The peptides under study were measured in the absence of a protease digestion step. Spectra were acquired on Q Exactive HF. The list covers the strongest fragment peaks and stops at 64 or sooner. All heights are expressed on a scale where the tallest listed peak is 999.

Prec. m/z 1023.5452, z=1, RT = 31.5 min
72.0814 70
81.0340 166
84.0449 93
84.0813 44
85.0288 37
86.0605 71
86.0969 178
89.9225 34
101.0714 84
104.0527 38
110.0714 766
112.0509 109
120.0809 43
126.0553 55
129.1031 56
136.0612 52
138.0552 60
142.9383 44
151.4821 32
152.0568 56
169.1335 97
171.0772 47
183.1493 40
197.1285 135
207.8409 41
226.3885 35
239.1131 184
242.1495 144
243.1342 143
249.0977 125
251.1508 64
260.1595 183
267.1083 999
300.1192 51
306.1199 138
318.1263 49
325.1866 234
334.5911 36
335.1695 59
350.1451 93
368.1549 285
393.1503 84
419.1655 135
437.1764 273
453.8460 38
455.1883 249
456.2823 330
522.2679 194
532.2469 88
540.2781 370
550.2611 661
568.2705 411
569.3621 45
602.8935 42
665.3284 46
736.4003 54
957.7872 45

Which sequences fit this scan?
HETSLPVQL [99%]

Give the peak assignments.
b2 = 267.1083 | imm H = 110.0714 | b5-H2O = 550.2611 | b5 = 568.2705 | a5 = 540.2781 | y4 = 456.2823 | b3 = 368.1549 | b4-H2O = 437.1764 | b4 = 455.1883 | int. PVQ = 325.1866 | a2 = 239.1131 | y2 = 260.1595 | imm L/I = 86.0969 | y2-H2O = 242.1495 | int. PV = 197.1285 | int. PV-CO = 169.1335 | imm E-H2O = 84.0449 | imm Q = 101.0714 | imm V = 72.0814 | int. ETS-H2O = 300.1192 | int. ETS = 318.1263 | b6 = 665.3284 | y5 = 569.3621

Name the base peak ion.
Peak m/z 267.1083 -> b2: the first 2 residues (HE), charge 1+.